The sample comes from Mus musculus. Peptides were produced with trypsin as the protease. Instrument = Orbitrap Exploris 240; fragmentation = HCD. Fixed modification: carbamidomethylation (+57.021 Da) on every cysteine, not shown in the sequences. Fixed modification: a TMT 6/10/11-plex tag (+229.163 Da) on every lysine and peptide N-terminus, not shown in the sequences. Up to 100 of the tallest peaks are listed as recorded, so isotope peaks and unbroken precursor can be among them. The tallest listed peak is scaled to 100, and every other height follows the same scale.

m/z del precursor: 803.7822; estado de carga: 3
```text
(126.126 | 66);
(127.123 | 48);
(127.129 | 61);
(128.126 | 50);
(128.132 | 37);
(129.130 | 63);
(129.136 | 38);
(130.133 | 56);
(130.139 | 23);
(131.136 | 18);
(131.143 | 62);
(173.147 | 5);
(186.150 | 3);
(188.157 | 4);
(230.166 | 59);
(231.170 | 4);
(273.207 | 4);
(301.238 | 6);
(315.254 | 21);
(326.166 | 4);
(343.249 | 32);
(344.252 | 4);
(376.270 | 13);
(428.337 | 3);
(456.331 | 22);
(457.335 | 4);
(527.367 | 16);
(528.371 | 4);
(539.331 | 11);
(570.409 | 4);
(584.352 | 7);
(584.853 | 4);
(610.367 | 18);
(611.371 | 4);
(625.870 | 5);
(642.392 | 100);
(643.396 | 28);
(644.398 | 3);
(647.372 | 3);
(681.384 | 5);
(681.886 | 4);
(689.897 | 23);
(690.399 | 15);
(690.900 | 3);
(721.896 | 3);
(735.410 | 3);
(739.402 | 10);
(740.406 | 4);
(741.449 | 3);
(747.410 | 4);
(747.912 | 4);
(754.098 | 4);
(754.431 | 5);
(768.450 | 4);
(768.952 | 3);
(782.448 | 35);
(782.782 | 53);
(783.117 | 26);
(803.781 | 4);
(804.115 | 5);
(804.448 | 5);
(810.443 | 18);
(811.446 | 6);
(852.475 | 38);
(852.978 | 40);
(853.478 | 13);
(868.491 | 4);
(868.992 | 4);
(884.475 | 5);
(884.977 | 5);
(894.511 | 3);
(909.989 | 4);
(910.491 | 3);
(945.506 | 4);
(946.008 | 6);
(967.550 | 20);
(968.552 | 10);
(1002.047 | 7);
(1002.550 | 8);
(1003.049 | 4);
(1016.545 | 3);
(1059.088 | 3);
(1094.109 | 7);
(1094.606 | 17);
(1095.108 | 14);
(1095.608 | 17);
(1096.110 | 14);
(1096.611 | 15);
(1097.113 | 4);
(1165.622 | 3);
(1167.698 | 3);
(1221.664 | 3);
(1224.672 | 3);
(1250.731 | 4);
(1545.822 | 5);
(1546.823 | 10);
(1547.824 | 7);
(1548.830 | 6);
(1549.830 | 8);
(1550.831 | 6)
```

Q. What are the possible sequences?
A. {"ILADPLDQM(+15.99)KAEAYK": 0.99}

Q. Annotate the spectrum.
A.
mz,ion
126.126,tag reporter
127.123,tag reporter
127.129,tag reporter
128.126,tag reporter
128.132,tag reporter
129.130,tag reporter
129.136,tag reporter
130.133,tag reporter
130.139,tag reporter
131.136,tag reporter
131.143,tag reporter
230.166,tag ion
231.170,tag ion M+1
315.254,a1
326.166,DPL internal
343.249,b1
344.252,b1 M+1
376.270,y1
428.337,a2
456.331,b2
457.335,b2 M+1
527.367,b3
528.371,b3 M+1
539.331,y2
584.352,y6 2+
584.853,y6 2+ M+1
610.367,y3
611.371,y3 M+1
642.392,b4
643.396,b4 M+1
644.398,b4 M+2
689.897,y8-CH4SO 2+
690.399,y8-CH4SO 2+ M+1
690.900,y8-CH4SO 2+ M+2
721.896,y8 2+
739.402,y4
740.406,y4 M+1
782.448,precursor-CH4SO 3+
782.782,precursor-CH4SO 3+ M+1
783.117,precursor-CH4SO 3+ M+2
803.781,precursor 3+
804.115,precursor 3+ M+1
804.448,precursor 3+ M+2
810.443,y5
811.446,y5 M+1
852.475,y11-CH4SO 2+
852.978,y11-CH4SO 2+ M+1
853.478,y11-CH4SO 2+ M+2
884.475,y11 2+
884.977,y11 2+ M+1
967.550,b7
968.552,b7 M+1
1167.698,y6
1250.731,y7-CH4SO

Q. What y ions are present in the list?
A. y1, y2, y3, y4, y5, y6, y8 and y11.